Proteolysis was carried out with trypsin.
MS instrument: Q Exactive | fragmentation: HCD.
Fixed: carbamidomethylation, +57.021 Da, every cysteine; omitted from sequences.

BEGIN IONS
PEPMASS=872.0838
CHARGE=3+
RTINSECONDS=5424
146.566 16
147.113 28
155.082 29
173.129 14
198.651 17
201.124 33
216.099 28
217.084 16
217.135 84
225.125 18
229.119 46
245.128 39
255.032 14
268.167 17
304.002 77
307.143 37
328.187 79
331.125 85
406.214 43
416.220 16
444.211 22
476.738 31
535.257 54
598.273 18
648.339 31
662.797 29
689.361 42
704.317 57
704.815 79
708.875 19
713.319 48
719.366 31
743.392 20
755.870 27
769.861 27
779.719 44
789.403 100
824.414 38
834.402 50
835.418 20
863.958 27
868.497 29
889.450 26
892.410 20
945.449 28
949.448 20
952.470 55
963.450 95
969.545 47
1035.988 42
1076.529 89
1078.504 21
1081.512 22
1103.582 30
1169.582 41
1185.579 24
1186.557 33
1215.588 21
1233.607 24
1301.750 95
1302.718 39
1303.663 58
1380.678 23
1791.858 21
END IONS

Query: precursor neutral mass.
The value is 2613.230 Da, the product of (m/z − 1.00728) and 3.

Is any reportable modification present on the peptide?
The answer is no.

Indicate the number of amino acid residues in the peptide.
The peptide is 23 residues long.

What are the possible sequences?
- PFPINHGETSDETLLEDAIEVCK (confidence 0.99)

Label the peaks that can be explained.
963.450 y8
1076.529 y9
217.135 a2
704.815 b13-18(2+)+i
704.317 b13-18(2+)
535.257 y4
834.402 y7
713.319 b13(2+)
406.214 y3
245.128 b2
307.143 y2
648.339 y5
662.797 b12(2+)
147.113 y1
769.861 b14(2+)
598.273 b11(2+)

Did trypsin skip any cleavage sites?
None.